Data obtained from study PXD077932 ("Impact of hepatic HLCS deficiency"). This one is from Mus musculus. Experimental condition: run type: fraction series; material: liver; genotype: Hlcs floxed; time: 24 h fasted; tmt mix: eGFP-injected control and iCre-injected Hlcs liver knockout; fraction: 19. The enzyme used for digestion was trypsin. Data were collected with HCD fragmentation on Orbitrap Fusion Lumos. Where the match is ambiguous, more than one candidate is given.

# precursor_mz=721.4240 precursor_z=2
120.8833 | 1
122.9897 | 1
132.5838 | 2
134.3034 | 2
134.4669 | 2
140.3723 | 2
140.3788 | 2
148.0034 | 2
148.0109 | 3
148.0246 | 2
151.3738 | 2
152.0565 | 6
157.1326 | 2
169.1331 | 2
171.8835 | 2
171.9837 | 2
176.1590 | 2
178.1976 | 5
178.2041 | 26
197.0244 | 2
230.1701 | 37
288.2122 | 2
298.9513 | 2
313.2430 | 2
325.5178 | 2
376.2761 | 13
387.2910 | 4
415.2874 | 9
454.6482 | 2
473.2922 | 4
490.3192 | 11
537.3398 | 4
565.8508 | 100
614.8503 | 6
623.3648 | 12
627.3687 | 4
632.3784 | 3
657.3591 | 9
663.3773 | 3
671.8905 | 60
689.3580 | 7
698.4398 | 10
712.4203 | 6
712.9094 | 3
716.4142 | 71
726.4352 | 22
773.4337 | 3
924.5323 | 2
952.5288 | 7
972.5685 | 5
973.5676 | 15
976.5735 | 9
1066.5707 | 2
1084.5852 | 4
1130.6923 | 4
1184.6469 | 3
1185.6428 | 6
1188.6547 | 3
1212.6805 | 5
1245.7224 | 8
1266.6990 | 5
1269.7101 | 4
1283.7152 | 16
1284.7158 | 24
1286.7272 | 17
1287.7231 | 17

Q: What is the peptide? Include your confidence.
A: VPDGK[+229.1629]PENK[+229.1629] [99%]

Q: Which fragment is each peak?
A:
a2 169.1331
cleaved tag 230.1701
y1 376.2761
internal GK[+229.1629]-28 387.2910
internal GK[+229.1629] 415.2874
y2-17 473.2922
y2 490.3192
y5(2+) 537.3398
y6(2+) 565.8508
y7-17(2+) 614.8503
y7(2+) 623.3648
internal PDGK[+229.1629] 627.3687
y8-17(2+) 663.3773
y8(2+) 671.8905
a5 698.4398
precursor-18(2+) 712.4203
precursor-17(2+) 712.9094
y4 716.4142
b5 726.4352
a7 924.5323
b7 952.5288
b8 1066.5707
y6 1130.6923
y7 1245.7224

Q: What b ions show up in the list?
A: b5, b7 and b8.

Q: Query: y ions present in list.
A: y1, y2, y4, y5, y6, y7 and y8.

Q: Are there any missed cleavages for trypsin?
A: Zero.

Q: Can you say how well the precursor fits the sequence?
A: Compared with the calculated m/z (721.4244), the error amounts to -0.5 ppm.